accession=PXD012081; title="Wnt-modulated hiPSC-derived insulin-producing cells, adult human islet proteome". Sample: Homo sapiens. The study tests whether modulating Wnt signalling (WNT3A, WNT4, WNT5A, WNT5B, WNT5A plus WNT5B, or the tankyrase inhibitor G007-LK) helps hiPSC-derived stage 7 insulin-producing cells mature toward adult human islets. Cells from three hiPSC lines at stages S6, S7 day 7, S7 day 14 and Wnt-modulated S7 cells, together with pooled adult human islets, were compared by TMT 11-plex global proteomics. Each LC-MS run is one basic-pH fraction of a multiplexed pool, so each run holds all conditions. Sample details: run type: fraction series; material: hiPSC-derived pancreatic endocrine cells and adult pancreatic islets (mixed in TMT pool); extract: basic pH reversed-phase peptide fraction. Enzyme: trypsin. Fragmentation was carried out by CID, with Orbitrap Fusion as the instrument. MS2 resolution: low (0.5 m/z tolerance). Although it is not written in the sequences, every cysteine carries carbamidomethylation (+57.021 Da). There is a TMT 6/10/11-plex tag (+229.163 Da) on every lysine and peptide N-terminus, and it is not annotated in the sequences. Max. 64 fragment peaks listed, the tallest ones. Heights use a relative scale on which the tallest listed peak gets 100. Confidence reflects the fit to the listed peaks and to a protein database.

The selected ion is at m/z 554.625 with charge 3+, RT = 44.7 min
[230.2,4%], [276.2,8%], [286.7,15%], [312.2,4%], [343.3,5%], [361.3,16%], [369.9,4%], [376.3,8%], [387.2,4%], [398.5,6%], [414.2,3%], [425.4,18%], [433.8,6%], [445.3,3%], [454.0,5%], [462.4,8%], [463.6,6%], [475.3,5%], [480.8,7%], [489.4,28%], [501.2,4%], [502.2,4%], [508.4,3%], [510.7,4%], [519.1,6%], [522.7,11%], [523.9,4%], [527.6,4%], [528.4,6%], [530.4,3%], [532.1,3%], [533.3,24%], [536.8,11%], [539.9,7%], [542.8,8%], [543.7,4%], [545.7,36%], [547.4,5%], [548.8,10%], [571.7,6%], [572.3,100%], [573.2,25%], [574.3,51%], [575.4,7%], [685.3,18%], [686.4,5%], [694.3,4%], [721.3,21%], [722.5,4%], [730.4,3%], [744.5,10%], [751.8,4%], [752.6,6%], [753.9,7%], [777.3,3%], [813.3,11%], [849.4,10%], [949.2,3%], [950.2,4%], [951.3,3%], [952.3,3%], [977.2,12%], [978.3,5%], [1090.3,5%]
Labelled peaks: y4 at 572.3 | b3 at 574.3 | b7++ at 545.7 | b6++ at 489.4 | y4 13C at 573.2 | b4 at 721.3 | b5++ at 425.4 | y5 at 685.3 | b4++ at 361.3 | y4++ at 286.7 | b7-H2O++ at 536.8 | y6 at 813.3 | parent-H2O+++ at 548.8 | b10++ at 744.5 | b5 at 849.4 | b3 13C at 575.4 | y5 13C at 686.4 | y3 at 475.3 | y5++ at 343.3 | b4 13C at 722.5 | y2 at 312.2 | b2 at 445.3
First choice: QSEFQQLPYHR, near certain, 99%
Chemical formula: C72[13C]4H113N20[15N]O21; Theoretical neutral mass: 1660.8524 Da; Share of listed intensity explained: 63%; Backbone bonds with an ion: 9 of 10; Source protein: CCR4-NOT transcription complex subunit 1 (CNOT1, A5YKK6); Location: 1982-1992; Species: Homo sapiens; Observed mass: 1660.853 Da; Order not fixed by the main ion series: Q1-S2